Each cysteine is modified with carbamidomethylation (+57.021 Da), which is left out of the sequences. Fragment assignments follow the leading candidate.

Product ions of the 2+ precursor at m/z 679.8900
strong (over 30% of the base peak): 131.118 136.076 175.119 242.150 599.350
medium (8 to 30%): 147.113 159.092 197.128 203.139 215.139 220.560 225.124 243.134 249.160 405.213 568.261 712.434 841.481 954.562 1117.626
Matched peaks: 136.076 -> immonium Y, 175.119 -> y1, 242.150 -> b2, 599.350 -> y5, 1117.626 -> y9, 243.134 -> int(LQ[+0.9840]), 712.434 -> y6, 215.139 -> int(LQ[+0.9840]-CO), 841.481 -> y7, 405.213 -> b3, 954.562 -> y8, 197.128 -> int(PV), 225.124 -> b2-NH3
Peptide matches:
1. LQYLQ[+0.9840]LPVLDR	0.99
Theoretical neutral mass: 1357.7606 Da | Error: +3.6 ppm | Protein match: Complement factor D (A0A3Q2LBP6) | Protein positions: 326-336 | Order not fixed by the main ion series: L1-Q2, P7-D10

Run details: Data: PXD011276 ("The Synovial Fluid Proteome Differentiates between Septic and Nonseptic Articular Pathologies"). Organism of origin: Equus caballus. Recorded for this sample: material: synovial fluid; health: osteochondrosis; extract: ProteoMiner low-abundance protein enrichment, on-bead tryptic digest. The peptides come from proteins digested with trypsin. Acquisition instrument: Q Exactive.